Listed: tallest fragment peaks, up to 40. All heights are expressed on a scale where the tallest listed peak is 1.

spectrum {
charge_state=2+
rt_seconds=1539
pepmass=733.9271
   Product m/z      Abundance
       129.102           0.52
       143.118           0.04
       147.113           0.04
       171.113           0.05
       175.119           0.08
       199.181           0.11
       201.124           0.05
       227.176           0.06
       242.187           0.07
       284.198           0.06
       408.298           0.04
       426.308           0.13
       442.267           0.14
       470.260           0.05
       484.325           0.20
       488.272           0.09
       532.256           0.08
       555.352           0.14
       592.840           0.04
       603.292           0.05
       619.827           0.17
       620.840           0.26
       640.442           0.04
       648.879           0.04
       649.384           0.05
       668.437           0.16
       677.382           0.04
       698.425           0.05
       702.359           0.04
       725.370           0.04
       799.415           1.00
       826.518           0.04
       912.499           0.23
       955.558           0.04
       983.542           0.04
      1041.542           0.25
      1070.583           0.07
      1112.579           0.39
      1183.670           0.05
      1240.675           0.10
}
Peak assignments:
175.119 → y1 +R
484.325 → y4 +PVI
698.425 → y6 +VD
826.518 → y7 +K
955.558 → y8 +E
1070.583 → y9 +D
1183.670 → y10 +L
648.879 → y11++ +I
171.113 → b2 +AV
284.198 → b3 +I
983.542 → b9
143.118 → a2
649.384 → y11++ isotope
Putative peptide: AVILDEKVDPVIR, 0.90
PTMs: none
Calculated mass: 1465.8504 Da
Protein match: A-type ATP synthase subunit I (atpI, Q6LYF2)
Measured neutral mass: 1465.840 Da
Residues the ladder does not order: A1-V2, V8-D9, P10-I12

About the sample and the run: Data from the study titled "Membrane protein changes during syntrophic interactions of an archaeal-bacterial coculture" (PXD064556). Organisms in this study: Nitratidesulfovibrio vulgaris str. Hildenborough and Methanococcus maripaludis S2. Sample details: treatment: monoculture; material: whole cells; medium: CCMA medium, anaerobic, 37 °C; time: stationary phase. Digestion was done with trypsin. Note that the data were acquired on Orbitrap Exploris 480 with HCD fragmentation.